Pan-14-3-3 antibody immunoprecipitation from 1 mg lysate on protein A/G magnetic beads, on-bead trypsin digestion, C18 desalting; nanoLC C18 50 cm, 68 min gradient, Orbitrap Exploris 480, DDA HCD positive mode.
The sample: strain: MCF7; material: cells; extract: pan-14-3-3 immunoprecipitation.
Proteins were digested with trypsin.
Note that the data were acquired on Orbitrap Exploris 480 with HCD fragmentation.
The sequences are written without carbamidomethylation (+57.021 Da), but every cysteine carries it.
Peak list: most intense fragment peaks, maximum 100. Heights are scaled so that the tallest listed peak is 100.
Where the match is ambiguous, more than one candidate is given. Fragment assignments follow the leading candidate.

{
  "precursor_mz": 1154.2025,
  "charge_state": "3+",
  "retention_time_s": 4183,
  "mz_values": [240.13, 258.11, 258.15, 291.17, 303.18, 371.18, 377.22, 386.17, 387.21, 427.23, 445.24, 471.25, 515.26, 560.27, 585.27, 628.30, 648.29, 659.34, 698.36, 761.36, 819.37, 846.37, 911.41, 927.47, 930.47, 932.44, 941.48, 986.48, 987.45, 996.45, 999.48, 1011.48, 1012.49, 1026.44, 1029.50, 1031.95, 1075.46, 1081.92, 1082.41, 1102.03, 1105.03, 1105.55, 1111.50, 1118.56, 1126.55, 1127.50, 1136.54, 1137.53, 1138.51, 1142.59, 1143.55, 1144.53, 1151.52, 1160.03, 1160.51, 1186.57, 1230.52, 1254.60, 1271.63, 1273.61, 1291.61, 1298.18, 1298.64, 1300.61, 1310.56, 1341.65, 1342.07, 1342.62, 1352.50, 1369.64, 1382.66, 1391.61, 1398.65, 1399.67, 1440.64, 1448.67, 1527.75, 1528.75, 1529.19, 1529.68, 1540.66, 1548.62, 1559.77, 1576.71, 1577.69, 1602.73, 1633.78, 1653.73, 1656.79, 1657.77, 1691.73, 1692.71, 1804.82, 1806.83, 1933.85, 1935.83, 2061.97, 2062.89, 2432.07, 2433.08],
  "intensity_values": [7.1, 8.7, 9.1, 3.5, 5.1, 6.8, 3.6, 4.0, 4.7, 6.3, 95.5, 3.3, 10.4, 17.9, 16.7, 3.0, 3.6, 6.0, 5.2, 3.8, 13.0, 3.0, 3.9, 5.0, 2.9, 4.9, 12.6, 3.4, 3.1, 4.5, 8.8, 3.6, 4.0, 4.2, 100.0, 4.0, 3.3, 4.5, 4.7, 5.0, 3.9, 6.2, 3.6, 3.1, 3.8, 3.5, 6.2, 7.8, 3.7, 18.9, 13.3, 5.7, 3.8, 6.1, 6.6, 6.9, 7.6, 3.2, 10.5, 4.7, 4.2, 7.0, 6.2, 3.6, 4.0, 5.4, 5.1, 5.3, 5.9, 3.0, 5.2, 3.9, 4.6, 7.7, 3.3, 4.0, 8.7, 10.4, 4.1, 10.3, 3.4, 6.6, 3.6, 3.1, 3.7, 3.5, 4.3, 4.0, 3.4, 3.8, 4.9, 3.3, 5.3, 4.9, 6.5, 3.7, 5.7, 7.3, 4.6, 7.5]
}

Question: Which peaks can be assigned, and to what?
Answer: 291.17 = y3; 445.24 = y5; 560.27 = y6; 659.34 = y7; 819.37 = y8; 932.44 = y9; 1029.50 = y10; 515.26 = y10^2+; 1142.59 = y11; 1271.63 = y12; 1399.67 = y13; 1527.75 = y15; 1656.79 = y16; 1448.67 = y27^2+; 258.15 = b3; 1391.61 = b12; 1576.71 = b14; 1691.73 = b15; 846.37 = b15^2+; 1804.82 = b16; 1933.85 = b17; 2432.07 = b22; 1657.77 = b31^2+; 427.23 = y5-18; 1011.48 = y10-18; 1012.49 = y10-17; 1254.60 = y12-17; 1382.66 = y13-17; 240.13 = b3-18; 387.21 = b4-18; 648.29 = b6-18; 761.36 = b7-18; 258.11 = int(QE); 386.17 = int(EGAQ); 585.27 = int(PLCVD); 1528.75 = y15 isotope; 2433.08 = b22 isotope

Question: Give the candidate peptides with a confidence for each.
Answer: VASFCTLTDMQHGQDLEGAQELPLCVDPGSGK - 99%

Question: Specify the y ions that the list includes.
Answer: y3, y5, y6, y7, y8, y9, y10, y11, y12, y13, y15, y16 and y27.

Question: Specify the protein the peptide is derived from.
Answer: Signal-induced proliferation-associated 1-like protein 2 (SIPA1L2, Q9P2F8), residues 1609 to 1640.